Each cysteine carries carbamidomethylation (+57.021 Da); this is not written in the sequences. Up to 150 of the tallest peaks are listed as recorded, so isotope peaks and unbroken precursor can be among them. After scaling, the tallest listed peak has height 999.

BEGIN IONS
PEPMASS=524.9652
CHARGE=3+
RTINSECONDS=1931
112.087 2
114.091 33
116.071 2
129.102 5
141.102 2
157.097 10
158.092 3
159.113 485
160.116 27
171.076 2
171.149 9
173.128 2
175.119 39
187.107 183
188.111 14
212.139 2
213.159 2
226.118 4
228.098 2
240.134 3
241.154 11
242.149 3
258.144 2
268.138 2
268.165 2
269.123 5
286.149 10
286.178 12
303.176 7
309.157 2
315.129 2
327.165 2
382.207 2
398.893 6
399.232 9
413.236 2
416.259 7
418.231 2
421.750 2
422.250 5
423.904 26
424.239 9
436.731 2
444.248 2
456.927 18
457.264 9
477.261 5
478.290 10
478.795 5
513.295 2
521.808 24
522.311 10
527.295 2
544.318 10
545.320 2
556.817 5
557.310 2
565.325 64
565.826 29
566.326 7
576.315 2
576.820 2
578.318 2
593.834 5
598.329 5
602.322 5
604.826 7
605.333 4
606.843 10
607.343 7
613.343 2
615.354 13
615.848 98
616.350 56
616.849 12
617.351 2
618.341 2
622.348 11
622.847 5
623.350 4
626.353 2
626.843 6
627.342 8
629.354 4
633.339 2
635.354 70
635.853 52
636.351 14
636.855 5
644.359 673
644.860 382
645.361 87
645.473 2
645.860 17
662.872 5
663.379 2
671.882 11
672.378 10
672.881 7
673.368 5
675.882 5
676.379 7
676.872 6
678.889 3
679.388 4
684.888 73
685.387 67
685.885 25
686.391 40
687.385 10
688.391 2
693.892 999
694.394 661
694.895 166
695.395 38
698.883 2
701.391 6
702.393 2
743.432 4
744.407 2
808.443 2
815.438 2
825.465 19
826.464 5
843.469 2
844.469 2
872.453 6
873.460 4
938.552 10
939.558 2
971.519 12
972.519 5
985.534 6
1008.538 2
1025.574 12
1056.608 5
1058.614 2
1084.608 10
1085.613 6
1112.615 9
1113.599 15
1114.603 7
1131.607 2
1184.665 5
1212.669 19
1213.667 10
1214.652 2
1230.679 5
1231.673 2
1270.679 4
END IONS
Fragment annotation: 421.750 (y7²⁺), 478.290 (y8²⁺), 521.808 (y9²⁺), 565.325 (y10²⁺), 1230.679 (y11), 615.848 (y11²⁺), 644.359 (y12²⁺), 693.892 (y13²⁺), 743.432 (y14²⁺), 187.107 (b2), 286.178 (b3), 444.248 (b5), 242.149 (y2-H2O), 825.465 (y7-NH3), 413.236 (y7-NH3²⁺), 938.552 (y8-NH3), 1112.615 (y10-NH3), 556.817 (y10-NH3²⁺), 1212.669 (y11-H2O), 606.843 (y11-H2O²⁺), 1270.679 (y12-NH3), 635.354 (y12-H2O²⁺), 684.888 (y13-H2O²⁺), 268.165 (b3-H2O), 1025.574 (b10-H2O), 513.295 (b10-H2O²⁺), 159.113 (a2), 129.102 (int(VG-CO)), 157.097 (int(VG)), 240.134 (int(VGT-H2O)), 258.144 (int(VGT)), 112.087 (Imm-R-NH3), 160.116 (a2 M+1), 188.111 (b2 M+1), 478.795 (y8²⁺ M+1), 522.311 (y9²⁺ M+1), 565.826 (y10²⁺ M+1), 566.326 (y10²⁺ M+2), 607.343 (y11-H2O²⁺ M+1), 616.350 (y11²⁺ M+1), 616.849 (y11²⁺ M+2), 617.351 (y11²⁺ M+3), 635.853 (y12-H2O²⁺ M+1), 636.351 (y12-H2O²⁺ M+2), 636.855 (y12-H2O²⁺ M+3), 644.860 (y12²⁺ M+1), 645.361 (y12²⁺ M+2), 645.860 (y12²⁺ M+3), 685.387 (y13-H2O²⁺ M+1), 685.885 (y13-H2O²⁺ M+2), 686.391 (y13-H2O²⁺ M+3), 694.394 (y13²⁺ M+1), 694.895 (y13²⁺ M+2), 695.395 (y13²⁺ M+3), 826.464 (y7-NH3 M+1), 939.558 (y8-NH3 M+1), 1213.667 (y11-H2O M+1), 1231.673 (y11 M+1)
Sequences that fit:
- SVVGTSSLRRAAQLQ, probability 90%
Molecular formula: C65H117N23O22
Calculated mass: 1571.8744 Da
Precursor mass error: -0.4 ppm
Explained intensity: 90%
Cleavages seen: 8 of 14
Protein: Porphobilinogen deaminase (HMBS, P08397)
Species: Homo sapiens
Residues the ladder does not order: R9-Q15

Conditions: The origin of the sample is Homo sapiens. Fragmentation: HCD.